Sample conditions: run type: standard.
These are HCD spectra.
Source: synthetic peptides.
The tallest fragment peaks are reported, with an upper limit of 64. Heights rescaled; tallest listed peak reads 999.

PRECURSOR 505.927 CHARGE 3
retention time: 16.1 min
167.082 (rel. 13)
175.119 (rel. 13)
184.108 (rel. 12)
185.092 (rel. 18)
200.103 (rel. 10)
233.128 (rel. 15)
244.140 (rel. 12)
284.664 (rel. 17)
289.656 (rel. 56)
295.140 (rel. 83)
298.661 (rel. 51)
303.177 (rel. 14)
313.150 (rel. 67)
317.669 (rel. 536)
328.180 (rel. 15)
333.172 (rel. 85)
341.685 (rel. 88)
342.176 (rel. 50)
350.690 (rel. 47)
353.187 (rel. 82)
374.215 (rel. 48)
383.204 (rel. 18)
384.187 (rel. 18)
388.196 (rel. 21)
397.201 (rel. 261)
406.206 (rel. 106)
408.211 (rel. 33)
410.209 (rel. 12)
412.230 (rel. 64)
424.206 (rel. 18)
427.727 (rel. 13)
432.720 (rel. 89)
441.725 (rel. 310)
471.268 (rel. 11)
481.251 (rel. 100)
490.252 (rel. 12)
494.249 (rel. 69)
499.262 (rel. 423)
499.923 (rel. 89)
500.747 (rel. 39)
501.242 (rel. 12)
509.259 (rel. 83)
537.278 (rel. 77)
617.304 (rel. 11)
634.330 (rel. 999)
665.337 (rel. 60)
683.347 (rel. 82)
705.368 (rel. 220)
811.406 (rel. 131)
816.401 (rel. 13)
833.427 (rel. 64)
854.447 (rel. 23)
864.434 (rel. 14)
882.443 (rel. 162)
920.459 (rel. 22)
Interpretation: RSPASPSQAPYAQR 99%
Molecular formula: C64H102N22O21
Theoretical neutral mass: 1514.7590 Da
Explained intensity: 92%
Precursor neutral mass: 1514.759 Da
Explained peaks: {"175.119": "y1", "303.177": "y2", "374.215": "y3", "537.278": "y4", "634.330": "y5", "317.669": "y5++", "705.368": "y6", "353.187": "y6++", "833.427": "y7", "920.459": "y8", "509.259": "y9++", "244.140": "b2", "412.230": "b4", "499.262": "b5", "298.661": "b6++", "683.347": "b7", "342.176": "b7++", "811.406": "b8", "406.206": "b8++", "882.443": "b9", "441.725": "b9++", "490.252": "b10++", "617.304": "y5-NH3", "816.401": "y7-NH3", "500.747": "y9-NH3++", "481.251": "b5-H2O", "289.656": "b6-H2O++", "665.337": "b7-H2O", "333.172": "b7-H2O++", "397.201": "b8-H2O++", "864.434": "b9-H2O", "432.720": "b9-H2O++", "471.268": "a5", "854.447": "a9", "499.923": "precursor-H2O+++", "167.082": "internal SP-H2O", "185.092": "internal SP", "200.103": "internal QA", "295.140": "internal PSQ-H2O", "313.150": "internal PSQ", "384.187": "internal PSQA"}